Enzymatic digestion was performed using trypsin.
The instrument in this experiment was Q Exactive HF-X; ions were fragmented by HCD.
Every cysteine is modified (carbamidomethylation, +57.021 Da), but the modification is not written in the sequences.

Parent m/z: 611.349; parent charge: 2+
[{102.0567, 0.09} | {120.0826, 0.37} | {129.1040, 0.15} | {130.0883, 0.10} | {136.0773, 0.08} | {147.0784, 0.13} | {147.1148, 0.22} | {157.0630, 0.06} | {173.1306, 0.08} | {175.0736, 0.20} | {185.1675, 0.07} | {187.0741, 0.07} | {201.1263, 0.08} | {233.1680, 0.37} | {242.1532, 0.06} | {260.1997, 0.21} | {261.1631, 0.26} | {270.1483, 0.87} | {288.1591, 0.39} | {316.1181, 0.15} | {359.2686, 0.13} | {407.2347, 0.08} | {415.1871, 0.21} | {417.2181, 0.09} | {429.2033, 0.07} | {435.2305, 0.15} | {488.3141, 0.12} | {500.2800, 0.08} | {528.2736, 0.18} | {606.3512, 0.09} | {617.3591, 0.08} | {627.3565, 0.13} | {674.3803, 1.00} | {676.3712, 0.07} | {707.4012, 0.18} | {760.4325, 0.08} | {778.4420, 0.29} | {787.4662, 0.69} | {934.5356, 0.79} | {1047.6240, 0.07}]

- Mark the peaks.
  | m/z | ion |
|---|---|
| 147.1148 | y1 |
| 260.1997 | y2 |
| 359.2686 | y3 |
| 488.3141 | y4 |
| 617.3591 | y5 |
| 674.3803 | y6 |
| 787.4662 | y7 |
| 934.5356 | y8 |
| 1047.6240 | y9 |
| 175.0736 | b2 |
| 288.1591 | b3 |
| 435.2305 | b4 |
| 129.1040 | y1-H2O |
| 130.0883 | y1-NH3 |
| 157.0630 | b2-H2O |
| 270.1483 | b3-H2O |
| 417.2181 | b4-H2O |
| 147.0784 | a2 |
| 407.2347 | a4 |
| 173.1306 | int SI-CO |
| 187.0741 | int GE |
| 201.1263 | int SI |
| 233.1680 | int IF-CO |
| 261.1631 | int IF |
| 316.1181 | int GEE |
| 415.1871 | int GEEV |
| 429.2033 | int LGEE |
| 102.0567 | imm(E) |
| 120.0826 | imm(F) |

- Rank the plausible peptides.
  * SSIFLGEEVIK (firm)
Likely also present: ANKAELIESVATSTGLTK, 3+, precursor 611.68. Ions: y6 606.3512, b6 627.3565, y7 707.4012, y8 778.4420